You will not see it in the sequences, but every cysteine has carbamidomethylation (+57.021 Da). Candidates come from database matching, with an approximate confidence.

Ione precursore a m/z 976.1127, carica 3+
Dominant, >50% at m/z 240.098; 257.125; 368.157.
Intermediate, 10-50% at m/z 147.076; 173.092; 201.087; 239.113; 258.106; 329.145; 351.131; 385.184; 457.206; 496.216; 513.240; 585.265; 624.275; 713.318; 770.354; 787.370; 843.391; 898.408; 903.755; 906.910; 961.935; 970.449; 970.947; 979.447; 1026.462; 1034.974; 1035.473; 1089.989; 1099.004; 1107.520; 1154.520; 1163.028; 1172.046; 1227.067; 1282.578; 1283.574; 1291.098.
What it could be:
#1 AEQQQQQQQQQQQQHQHQQQQQQ, probability 0.90
Modifications: none
Theoretical neutral mass: 2925.3211 Da
Intensity explained: 63%
Source protein: Ataxin-1 (ATXN1, P54253)
Location: 195-217
Taxon: Homo sapiens
Measured neutral mass: 2925.316 Da
Annotation: 257.125 is y2-H2O, 385.184 is y3-H2O, 1035.473 is y8-NH3, 329.145 is b3, 1099.004 is y17-NH3++, 1163.028 is y18-NH3++, 201.087 is b2, 970.947 is y15-NH3++, 258.106 is y2-NH3, 1034.974 is y16-NH3++, 1227.067 is y19-NH3++, 906.910 is y14-NH3++, 585.265 is b5, 173.092 is a2, 457.206 is b4, 147.076 is y1, 513.240 is y4-H2O, 970.449 is p-NH3+++, 1107.520 is y17++, 770.354 is y6-NH3, 787.370 is y6, 979.447 is y15++, 713.318 is b6, 1291.098 is y20-NH3++

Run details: The sample derives from Homo sapiens. Note that fragmentation was by HCD.